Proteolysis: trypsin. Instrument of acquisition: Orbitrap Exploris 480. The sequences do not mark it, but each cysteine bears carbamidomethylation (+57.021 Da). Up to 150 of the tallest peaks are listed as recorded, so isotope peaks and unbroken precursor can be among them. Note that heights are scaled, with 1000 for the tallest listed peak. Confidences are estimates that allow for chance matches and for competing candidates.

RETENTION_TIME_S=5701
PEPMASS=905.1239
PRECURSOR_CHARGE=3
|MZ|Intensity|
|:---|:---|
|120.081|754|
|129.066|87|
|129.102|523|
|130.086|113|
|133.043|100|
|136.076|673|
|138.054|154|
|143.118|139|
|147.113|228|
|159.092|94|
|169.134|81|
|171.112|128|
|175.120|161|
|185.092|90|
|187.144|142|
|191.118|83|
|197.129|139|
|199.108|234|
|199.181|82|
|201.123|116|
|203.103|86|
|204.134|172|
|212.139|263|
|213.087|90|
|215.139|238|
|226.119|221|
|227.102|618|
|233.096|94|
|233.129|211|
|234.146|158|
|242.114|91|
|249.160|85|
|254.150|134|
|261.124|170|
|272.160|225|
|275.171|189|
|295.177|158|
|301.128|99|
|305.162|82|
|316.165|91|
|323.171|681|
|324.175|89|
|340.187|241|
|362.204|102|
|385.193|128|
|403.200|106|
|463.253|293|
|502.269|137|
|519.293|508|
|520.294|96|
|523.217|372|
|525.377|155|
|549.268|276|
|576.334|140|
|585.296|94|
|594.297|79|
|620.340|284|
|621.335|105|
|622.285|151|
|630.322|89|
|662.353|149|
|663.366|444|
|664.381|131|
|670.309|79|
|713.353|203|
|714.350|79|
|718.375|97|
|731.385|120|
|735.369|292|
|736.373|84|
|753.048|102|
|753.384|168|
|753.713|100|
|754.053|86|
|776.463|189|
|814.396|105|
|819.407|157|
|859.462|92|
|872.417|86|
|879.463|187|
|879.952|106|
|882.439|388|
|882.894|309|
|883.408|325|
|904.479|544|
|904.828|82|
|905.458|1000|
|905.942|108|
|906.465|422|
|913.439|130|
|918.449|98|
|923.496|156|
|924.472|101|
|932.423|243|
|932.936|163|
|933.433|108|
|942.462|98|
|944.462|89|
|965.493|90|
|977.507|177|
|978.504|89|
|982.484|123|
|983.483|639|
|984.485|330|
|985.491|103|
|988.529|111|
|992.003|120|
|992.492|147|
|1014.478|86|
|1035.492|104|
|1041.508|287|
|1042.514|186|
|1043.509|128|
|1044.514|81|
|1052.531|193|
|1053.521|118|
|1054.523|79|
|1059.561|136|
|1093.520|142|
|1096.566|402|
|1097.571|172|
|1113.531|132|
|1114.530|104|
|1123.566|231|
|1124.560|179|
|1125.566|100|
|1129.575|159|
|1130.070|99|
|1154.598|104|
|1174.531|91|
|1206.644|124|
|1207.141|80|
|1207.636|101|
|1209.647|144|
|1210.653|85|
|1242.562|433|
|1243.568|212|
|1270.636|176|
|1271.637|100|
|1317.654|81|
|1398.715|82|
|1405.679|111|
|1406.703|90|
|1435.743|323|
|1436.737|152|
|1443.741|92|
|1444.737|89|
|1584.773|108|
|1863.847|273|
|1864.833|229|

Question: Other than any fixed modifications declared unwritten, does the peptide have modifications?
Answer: Yes - oxidation on M18.

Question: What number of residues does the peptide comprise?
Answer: A total of 25 residues.

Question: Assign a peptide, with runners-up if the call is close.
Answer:
- GITMVQTPSTLGEQFAEM(+15.99)ISLTQSK - probable, 90%

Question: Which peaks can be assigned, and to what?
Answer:
147.113: y1+
234.146: y2+
362.204: y3+
463.253: y4+
576.334: y5+
663.366: y6+
776.463: y7+
923.496: y8+
1052.531: y9+
1123.566: y10+
1270.636: y11+
1398.715: y12+
1584.773: y14+
992.003: y18++
171.112: b2+
272.160: b3+
403.200: b4+
502.269: b5+
630.322: b6+
731.385: b7+
1129.575: b11+
1443.741: b14+
129.102: y1-H2O+
130.086: y1-NH3+
988.529: y9-CH4SO+
1035.492: y9-NH3+
1206.644: y11-CH4SO+
983.483: y18-NH3++
254.150: b3-H2O+
385.193: b4-H2O+
713.353: b7-H2O+
143.118: a2+
120.081: Imm-F
714.350: b7-H2O+ M+1
1271.637: y11+ M+1
1444.737: b14+ M+1